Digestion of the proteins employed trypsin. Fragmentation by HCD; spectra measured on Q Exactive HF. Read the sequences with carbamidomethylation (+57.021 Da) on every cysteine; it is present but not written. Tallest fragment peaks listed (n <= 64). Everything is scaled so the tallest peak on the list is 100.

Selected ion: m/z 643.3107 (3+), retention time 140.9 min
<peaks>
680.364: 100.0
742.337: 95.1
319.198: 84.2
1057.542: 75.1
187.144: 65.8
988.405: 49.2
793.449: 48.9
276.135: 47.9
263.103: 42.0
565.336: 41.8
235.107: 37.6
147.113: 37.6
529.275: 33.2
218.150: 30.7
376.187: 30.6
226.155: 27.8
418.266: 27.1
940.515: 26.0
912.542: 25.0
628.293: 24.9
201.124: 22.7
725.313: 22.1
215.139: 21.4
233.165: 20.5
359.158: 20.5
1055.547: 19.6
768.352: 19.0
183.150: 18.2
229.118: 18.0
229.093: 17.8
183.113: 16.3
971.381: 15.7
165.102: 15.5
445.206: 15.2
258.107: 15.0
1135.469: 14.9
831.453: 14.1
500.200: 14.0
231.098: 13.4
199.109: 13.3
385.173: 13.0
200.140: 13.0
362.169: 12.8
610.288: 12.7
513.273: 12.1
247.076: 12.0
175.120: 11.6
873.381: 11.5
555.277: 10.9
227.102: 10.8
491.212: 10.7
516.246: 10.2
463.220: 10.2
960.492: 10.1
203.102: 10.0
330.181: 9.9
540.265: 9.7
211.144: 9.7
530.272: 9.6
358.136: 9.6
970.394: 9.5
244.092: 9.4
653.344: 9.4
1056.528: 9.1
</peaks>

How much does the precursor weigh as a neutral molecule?
From (m/z − 1.00728) × 3 we get 1926.910 Da.

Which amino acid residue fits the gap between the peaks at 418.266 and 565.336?
Here the gap is 147.070, a match for phenylalanine (F) with its residue mass of 147.068.

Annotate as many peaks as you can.
* 147.113 = y1 +K
* 218.150 = y2 +A
* 319.198 = y3 +T
* 418.266 = y4 +V
* 565.336 = y5 +F
* 680.364 = y6 +D
* 793.449 = y7 +L
* 940.515 = y8 +F
* 1055.547 = y9 +D
* 226.155 = b2 +KP
* 513.273 = b5 +TAD
* 628.293 = b6 +D
* 742.337 = b7 +N
* 873.381 = b8 +M
* 988.405 = b9 +D
* 1135.469 = b10 +F
* 200.140 = y2-H2O
* 201.124 = y2-NH3
* 610.288 = b6-H2O
* 725.313 = b7-NH3
* 970.394 = b9-H2O
* 971.381 = b9-NH3
* 199.109 = PT internal
* 229.118 = LD internal
* 235.107 = DF-CO internal
* 247.076 = MD internal
* 263.103 = DF internal
* 362.169 = DFV internal
* 376.187 = DFL internal
* 385.173 = PTAD internal
* 463.220 = DFVT internal
* 491.212 = DFLD internal
* 500.200 = PTADD internal

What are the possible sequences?
KPTADDNMDFLDFVTAK
Certainty: 0.99
Runners-up: n/a

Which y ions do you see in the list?
y1, y2, y3, y4, y5, y6, y7, y8 and y9.

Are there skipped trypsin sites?
No, none.

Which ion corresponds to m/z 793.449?
At m/z 793.449 the ion is y7, which denotes the last 7 residues (LDFVTAK), charge 1+.

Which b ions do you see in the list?
b2, b5, b6, b7, b8, b9 and b10.